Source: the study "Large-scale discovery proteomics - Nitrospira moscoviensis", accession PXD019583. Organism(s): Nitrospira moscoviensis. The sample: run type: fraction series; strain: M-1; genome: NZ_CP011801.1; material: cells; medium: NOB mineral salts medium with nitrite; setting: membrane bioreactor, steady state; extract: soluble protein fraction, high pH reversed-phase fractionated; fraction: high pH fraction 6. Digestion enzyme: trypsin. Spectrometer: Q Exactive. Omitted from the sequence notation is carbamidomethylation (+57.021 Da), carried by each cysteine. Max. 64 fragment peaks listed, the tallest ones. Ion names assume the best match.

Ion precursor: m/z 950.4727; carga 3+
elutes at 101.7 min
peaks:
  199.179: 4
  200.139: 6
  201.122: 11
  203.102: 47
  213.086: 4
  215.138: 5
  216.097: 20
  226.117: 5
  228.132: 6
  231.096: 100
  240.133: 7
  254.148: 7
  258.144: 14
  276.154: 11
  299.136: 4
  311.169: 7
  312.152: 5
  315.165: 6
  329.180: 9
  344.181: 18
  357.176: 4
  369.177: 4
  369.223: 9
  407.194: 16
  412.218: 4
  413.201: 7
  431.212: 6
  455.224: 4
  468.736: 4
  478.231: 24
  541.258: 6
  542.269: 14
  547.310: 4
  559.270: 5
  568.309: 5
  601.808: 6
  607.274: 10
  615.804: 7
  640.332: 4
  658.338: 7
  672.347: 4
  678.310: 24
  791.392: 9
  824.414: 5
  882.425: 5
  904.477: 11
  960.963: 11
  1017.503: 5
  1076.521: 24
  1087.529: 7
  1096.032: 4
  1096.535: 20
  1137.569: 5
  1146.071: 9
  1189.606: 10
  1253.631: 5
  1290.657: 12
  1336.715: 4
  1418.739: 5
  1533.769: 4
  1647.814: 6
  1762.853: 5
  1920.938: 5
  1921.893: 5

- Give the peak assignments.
  276.154 is y2, 407.194 is y3, 478.231 is y4, 607.274 is y5, 678.310 is y6, 791.392 is y7, 904.477 is y8, 1076.521 is y10, 1189.606 is y11, 1290.657 is y12, 1418.739 is y13, 1533.769 is y14, 1647.814 is y15, 824.414 is y15++, 1762.853 is y16, 960.963 is y18++, 1017.503 is y19++, 1096.535 is y21++, 1146.071 is y22++, 231.096 is b2, 344.181 is b3, 431.212 is b4, 559.270 is b5, 658.338 is b6, 258.144 is y2-H2O, 1087.529 is y21-H2O++, 213.086 is b2-H2O, 413.201 is b4-H2O, 541.258 is b5-H2O, 640.332 is b6-H2O, 203.102 is a2, 200.139 is int(QV-CO), 201.122 is int(IS), 215.138 is int(TI), 216.097 is int(SQ), 228.132 is int(QV), 311.169 is int(ISQ-H2O), 315.165 is int(SQV), 329.180 is int(ISQ)

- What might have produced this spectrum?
  1) TEISQVGTISAN[Deamidated]NDKTIGDLIAEAMEK (confidence 0.95)

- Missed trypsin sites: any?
  1 skipped, after K15.